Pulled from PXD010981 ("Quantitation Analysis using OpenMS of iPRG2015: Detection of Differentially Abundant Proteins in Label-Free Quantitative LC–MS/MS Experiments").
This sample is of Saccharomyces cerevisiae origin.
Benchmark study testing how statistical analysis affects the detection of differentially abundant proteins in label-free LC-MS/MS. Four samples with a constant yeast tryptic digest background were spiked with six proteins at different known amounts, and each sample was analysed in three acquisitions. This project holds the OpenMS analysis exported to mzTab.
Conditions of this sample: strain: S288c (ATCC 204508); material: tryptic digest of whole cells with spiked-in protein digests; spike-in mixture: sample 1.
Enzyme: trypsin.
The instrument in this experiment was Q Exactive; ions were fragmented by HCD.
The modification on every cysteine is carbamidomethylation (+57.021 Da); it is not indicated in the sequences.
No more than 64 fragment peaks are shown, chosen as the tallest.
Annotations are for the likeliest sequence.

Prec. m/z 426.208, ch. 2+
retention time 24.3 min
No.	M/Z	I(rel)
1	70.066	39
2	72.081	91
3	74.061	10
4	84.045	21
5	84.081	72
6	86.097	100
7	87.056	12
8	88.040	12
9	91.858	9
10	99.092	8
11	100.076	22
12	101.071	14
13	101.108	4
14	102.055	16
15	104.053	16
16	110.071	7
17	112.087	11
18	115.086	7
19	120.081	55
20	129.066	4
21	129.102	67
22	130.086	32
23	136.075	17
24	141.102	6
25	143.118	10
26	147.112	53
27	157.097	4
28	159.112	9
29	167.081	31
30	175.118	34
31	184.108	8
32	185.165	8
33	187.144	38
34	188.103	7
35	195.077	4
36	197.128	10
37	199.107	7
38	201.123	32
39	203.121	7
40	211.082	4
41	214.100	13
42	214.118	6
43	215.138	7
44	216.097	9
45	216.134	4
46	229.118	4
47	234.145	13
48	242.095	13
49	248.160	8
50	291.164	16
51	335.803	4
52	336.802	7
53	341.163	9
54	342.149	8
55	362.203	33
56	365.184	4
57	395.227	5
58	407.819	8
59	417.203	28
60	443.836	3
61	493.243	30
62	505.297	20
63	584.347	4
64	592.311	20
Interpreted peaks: 147.112 is y1 +K; 234.145 is y2 +S; 291.164 is y3 +G; 362.203 is y4 +A; 493.243 is y5 +M; 592.311 is y6 +V; 129.102 is y1-H2O; 130.086 is y1-NH3; 216.134 is y2-H2O; 242.095 is b2-H2O; 341.163 is b3-H2O; 342.149 is b3-NH3; 101.071 is a1; 417.203 is p-H2O²⁺; 216.097 is internal AGS; 72.081 is V immonium; 84.045 is Q-NH3 immonium; 84.081 is K-NH3 immonium; 101.108 is K immonium; 104.053 is M immonium
Call: QMVMAGSK
Chance of being right: 99%
Other candidates: none
PTMs: none | Theoretical neutral mass: 850.4041 Da | Explained intensity: 46% | Bond coverage: 6 of 7 | Protein: DNA-directed RNA polymerase II subunit RPB1 (RPO21, P04050) | Position in protein: 745-752 | Organism: Saccharomyces cerevisiae | Measured neutral mass: 850.401 Da | Order not fixed by the main ion series: Q1-M2